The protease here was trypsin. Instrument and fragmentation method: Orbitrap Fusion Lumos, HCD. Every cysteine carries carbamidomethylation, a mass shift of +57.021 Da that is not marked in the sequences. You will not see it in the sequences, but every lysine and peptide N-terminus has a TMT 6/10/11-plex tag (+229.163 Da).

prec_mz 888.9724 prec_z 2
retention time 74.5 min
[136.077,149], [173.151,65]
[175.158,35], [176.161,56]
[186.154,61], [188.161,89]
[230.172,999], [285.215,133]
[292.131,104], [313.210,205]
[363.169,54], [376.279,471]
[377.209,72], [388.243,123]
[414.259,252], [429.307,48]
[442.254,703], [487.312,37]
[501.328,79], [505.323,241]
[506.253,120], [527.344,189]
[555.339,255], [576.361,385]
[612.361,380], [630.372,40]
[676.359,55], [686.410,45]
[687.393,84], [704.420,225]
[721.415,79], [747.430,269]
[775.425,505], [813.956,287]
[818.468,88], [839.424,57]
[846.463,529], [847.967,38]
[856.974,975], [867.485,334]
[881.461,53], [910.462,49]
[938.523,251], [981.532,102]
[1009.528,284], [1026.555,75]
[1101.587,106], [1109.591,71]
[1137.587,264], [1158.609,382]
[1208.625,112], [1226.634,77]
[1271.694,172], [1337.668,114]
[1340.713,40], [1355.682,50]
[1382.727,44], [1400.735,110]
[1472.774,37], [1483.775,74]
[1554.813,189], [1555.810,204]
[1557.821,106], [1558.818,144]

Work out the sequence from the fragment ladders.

Precursor m/z 888.9724 at 2+ works out to 1775.930 Da neutral mass.

y series, C-terminal end first, starting from the mass of water plus a proton (19.018):
y1 376.279: +357.261 = K(+229.16)
y2 505.323: +129.044 = E
y3 576.361: +71.038 = A
y4 704.420: +128.059 = Q
y5 867.485: +163.065 = Y
y6 938.523: +71.038 = A
y7 1101.587: +163.064 = Y
y8 1158.609: +57.022 = G
y9 1271.694: +113.085 = L/I
y10 1400.735: +129.041 = E
From the final y ion to the full peptide (MH+): 376.20 = M(+15.99) with the terminal +229.16

Stepping through the b ions from the N-terminus, beginning from a proton (1.007):
b1 377.209: +376.202 = M(+15.99) with the terminal +229.16
b2 506.253: +129.044 = E
b4 676.359: +170.106 = a gap that could be A + V, or G + L/I
b5 839.424: +163.065 = Y
b6 910.462: +71.038 = A

We match the spectrum to M(ox)EIGYAYQAEK, calculated mass 1775.917 Da. Note that the steps do not separate L from I.

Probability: 0.99
Fragment annotation:
136.08	imm. Y
230.17	intact tag
292.13	internal-GYA
363.17	internal-AYQ
376.28	y1
377.21	b1
442.25	b2-CH4SO
487.31	y2-H2O
505.32	y2
506.25	b2
555.34	b3-CH4SO
576.36	y3
612.36	b4-CH4SO
676.36	b4
686.41	y4-H2O
687.39	y4-NH3
704.42	y4
775.43	b5-CH4SO
839.42	b5
846.46	b6-CH4SO
856.97	prec-CH4SO++
867.49	y5
910.46	b6
938.52	y6
1009.53	b7-CH4SO
1101.59	y7
1137.59	b8-CH4SO
1158.61	y8
1208.63	b9-CH4SO
1271.69	y9
1337.67	b10-CH4SO
1382.73	y10-H2O
1400.74	y10